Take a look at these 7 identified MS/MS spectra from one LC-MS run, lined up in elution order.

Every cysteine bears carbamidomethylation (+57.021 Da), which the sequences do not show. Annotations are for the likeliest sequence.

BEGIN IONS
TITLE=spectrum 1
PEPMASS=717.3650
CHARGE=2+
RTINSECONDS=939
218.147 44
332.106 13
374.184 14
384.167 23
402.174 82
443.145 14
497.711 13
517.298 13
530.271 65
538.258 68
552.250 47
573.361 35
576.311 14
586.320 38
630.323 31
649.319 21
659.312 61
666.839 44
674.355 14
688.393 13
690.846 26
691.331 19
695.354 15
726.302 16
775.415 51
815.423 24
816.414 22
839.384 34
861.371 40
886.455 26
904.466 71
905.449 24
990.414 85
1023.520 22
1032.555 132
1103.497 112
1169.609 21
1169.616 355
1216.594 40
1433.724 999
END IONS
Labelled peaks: y2 = 218.147, y5 = 573.361, y6 = 688.393, y7 = 775.415, y8 = 904.466, y9 = 1032.555, y10 = 1169.616, y11 2+ = 666.839, b3 = 402.174, b4 = 530.271, b5 = 659.312, b7 = 861.371, b8 = 990.414, b9 = 1103.497, b9 2+ = 552.250, b10 = 1216.594, y8-H2O = 886.455, y10-H2O 2+ = 576.311, b3-H2O = 384.167, a3 = 374.184, prec = 1433.724, int. ESD = 332.106
Best hit: TYHKESDELIAK
ID confidence: almost certain, 99%
Not ruled out: nothing close
PTMs: none
Calculated monoisotopic mass: 1432.7198 Da
Error: -3.0 ppm

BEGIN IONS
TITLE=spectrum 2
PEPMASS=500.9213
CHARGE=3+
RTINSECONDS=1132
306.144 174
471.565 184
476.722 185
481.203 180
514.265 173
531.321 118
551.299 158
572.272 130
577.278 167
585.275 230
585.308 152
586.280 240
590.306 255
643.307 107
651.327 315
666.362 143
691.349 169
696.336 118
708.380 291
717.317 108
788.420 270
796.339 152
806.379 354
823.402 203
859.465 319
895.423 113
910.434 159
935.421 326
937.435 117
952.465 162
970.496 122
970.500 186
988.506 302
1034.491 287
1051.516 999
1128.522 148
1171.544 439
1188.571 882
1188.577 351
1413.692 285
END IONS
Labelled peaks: y5 = 708.380, y6 = 823.402, y7 = 952.465, y7 2+ = 476.722, y8 = 1051.516, y9 = 1188.577, y10 2+ = 651.327, y4-NH3 = 590.306, y5-NH3 = 691.349, y6-NH3 = 806.379, y7-NH3 = 935.421, y8-NH3 = 1034.491, y9-NH3 = 1171.544, y9-NH3 2+ = 586.280, int. HVED = 481.203
Best hit: AQIHVEDTERFR
ID confidence: almost certain, 99%
Not ruled out: nothing close
PTMs: none
Calculated monoisotopic mass: 1499.7481 Da
Error: -4.0 ppm

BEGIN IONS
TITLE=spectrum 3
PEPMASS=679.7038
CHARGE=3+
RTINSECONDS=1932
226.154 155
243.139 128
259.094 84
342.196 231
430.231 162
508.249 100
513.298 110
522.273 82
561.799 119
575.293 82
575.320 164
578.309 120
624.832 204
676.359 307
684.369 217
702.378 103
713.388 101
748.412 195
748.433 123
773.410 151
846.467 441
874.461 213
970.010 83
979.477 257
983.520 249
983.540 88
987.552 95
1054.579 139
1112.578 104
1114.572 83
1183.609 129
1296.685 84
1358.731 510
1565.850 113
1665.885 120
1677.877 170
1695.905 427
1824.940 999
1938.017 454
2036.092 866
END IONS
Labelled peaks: y4 = 430.231, y6 = 676.359, y8 = 846.467, y9 = 983.540, y10 = 1112.578, y11 = 1183.609, y12 = 1296.685, y13 2+ = 684.369, y14 2+ = 748.412, y16 = 1695.905, y17 = 1824.940, y18 = 1938.017, b3 = 342.196, b10 = 1054.579, b12 2+ = 624.832, y2-H2O = 226.154, y16-H2O = 1677.877, int. EE = 259.094
Best hit: VIEEAKALAEHGIVFGEPK
ID confidence: almost certain, 99%
Not ruled out: nothing close
PTMs: none
Calculated monoisotopic mass: 2036.0942 Da
Error: -2.3 ppm
Apparently also in the isolation window: IEEITAEIEVGR/2 at m/z 679.86, with y6 = 702.378, y7 = 773.410, y8 = 874.461, y9 = 987.552

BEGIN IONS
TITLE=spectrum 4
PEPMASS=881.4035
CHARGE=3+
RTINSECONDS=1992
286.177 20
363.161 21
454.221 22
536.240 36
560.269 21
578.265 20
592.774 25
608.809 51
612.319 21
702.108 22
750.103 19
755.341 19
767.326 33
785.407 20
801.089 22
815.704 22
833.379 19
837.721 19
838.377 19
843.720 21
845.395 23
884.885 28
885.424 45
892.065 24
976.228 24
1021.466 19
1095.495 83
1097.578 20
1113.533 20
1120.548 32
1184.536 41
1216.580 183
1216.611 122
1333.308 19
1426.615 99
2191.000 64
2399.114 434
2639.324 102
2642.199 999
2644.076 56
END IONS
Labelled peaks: y9 2+ = 560.269, y10 = 1216.611, y10 2+ = 608.809, y16 2+ = 1021.466, y19 = 2399.114, b11 = 1426.615, b18 2+ = 1095.495, prec = 2642.199
Best hit: DQPIFDYHCHLPPQQIAEDYR
ID confidence: highly likely, 90%
Not ruled out: nothing close
PTMs: only the fixed ones
Calculated monoisotopic mass: 2641.2020 Da
Error: -5.0 ppm

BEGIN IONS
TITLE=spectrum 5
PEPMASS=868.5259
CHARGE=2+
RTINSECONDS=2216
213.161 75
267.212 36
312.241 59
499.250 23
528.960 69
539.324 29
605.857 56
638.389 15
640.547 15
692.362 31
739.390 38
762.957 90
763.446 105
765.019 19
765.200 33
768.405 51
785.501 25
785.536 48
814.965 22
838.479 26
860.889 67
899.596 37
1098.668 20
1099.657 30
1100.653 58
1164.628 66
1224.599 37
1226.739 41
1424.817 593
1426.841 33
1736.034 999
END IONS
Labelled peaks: y7 = 785.501, y10 = 1098.668, y11 = 1226.739, y13 = 1424.817, b2 = 213.161, b6 = 638.389, b8 = 838.479
Best hit: VLVPTQEAIQKLVAAR
ID confidence: highly likely, 90%
Not ruled out: nothing close
PTMs: none
Calculated monoisotopic mass: 1735.0356 Da
Error: +0.9 ppm

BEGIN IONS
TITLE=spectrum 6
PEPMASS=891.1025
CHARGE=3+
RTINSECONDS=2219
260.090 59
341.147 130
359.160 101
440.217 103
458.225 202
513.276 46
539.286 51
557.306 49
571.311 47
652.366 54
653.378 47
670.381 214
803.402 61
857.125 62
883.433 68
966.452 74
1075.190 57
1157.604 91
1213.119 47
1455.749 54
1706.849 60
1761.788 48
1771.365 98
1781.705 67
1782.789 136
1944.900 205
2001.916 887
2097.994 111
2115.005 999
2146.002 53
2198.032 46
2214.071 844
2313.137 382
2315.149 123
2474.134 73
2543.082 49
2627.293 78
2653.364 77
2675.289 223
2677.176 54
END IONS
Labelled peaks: y7 = 803.402, y8 = 966.452, y17 = 1944.900, y18 = 2001.916, y19 = 2115.005, y20 = 2214.071, y21 = 2313.137, b3 = 260.090, b4 = 359.160, b5 = 458.225, b7 = 670.381, y19-NH3 = 2097.994, b4-H2O = 341.147, b5-H2O = 440.217, b6-H2O = 539.286, b7-H2O = 652.366
Best hit: DGSVVVLGYTDRIGSDAYNQGLSER
ID confidence: highly likely, 90%
Not ruled out: nothing close
PTMs: none
Calculated monoisotopic mass: 2670.2885 Da
Error: -1.1 ppm

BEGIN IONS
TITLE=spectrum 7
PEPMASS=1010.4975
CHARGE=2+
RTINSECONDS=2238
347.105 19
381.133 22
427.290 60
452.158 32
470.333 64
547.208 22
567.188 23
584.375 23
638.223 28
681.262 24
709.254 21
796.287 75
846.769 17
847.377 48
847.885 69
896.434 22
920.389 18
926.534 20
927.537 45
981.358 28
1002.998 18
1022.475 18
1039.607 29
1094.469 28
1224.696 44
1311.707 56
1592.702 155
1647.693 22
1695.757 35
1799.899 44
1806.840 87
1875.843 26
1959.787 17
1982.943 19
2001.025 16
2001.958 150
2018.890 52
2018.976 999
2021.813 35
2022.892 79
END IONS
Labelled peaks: y4 = 470.333, y5 = 584.375, y8 = 926.534, y9 = 1039.607, y11 = 1224.696, y12 = 1311.707, y17 = 1799.899, b4 = 452.158, b5 = 567.188, b6 = 638.223, b7 = 709.254, b8 = 796.287, b10 = 981.358, b11 = 1094.469, b16 = 1647.693, a7 = 681.262
Best hit: GYCADAASGQLDLNNPLIK
ID confidence: almost certain, 99%
Not ruled out: nothing close
PTMs: only the fixed ones
Calculated monoisotopic mass: 2018.9731 Da
Error: +3.6 ppm

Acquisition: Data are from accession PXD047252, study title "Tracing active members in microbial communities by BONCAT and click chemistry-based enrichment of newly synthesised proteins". Organisms in this study: Saccharomyces cerevisiae and Escherichia coli str. K-12 substr. W3110. Sample details: extract: newly synthesised protein eluate (amino acid-blocked streptavidin beads). Protease for the digest: trypsin. MS/MS acquired on Bruker Daltonics timsTOF series.